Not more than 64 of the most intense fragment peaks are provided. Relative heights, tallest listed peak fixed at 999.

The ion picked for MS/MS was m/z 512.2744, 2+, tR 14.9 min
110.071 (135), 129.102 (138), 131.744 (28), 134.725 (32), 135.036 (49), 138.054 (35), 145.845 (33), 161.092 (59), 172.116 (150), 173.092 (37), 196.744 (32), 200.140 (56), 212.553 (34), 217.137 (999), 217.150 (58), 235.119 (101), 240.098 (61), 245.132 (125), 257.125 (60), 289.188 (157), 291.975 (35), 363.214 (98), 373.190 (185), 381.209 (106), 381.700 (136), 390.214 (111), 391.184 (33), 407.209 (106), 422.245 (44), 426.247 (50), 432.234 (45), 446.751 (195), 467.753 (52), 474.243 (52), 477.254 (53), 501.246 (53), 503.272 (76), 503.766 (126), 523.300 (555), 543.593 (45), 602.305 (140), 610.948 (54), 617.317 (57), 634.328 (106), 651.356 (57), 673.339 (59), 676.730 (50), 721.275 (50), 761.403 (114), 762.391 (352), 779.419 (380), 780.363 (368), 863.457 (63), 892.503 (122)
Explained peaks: 161.092 [y2 +AA]; 289.188 [y3 +K]; 426.247 [y4 +H]; 523.300 [y5 +P]; 651.356 [y6 +Q]; 779.419 [y7 +Q]; 390.214 [y7 2+]; 892.503 [y8 +I]; 446.751 [y8 2+]; 245.132 [b2 +MI]; 373.190 [b3 +Q]; 501.246 [b4 +Q]; 863.457 [b7 +PHK]; 432.234 [b7 2+]; 467.753 [b8 2+ +A]; 634.328 [y6-NH3]; 762.391 [y7-NH3]; 381.700 [y7-NH3 2+]; 217.137 [a2]; 503.272 [precursor-H2O 2+]; 503.766 [precursor-NH3 2+]; 200.140 [internal KA]; 235.119 [internal PH]; 257.125 [internal QQ]; 363.214 [internal PHK]; 110.071 [immonium H]
First choice: MIQQPHKAA - secure, 99%
Mods: none
Monoisotopic mass: 1022.5331 Da
Error: +1.1 ppm
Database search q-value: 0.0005
From protein: Adenosine kinase (ADK, P55263)
Organism: Homo sapiens
Residues whose order the peaks leave open: none

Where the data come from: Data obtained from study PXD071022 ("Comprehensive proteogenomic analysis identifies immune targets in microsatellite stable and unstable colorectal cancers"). Organism of origin: Homo sapiens. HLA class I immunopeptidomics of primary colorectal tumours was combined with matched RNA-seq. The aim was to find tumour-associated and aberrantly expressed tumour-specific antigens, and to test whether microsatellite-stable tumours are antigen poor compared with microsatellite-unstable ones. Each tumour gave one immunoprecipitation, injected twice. Conditions of this sample: material: primary tumor tissue (colon); clinical group: colorectal adenocarcinoma; extract: HLA class I peptides (W6/32 immunoprecipitation). Data were acquired on peptides that had not been treated with a protease. Acquired on Orbitrap Ascend.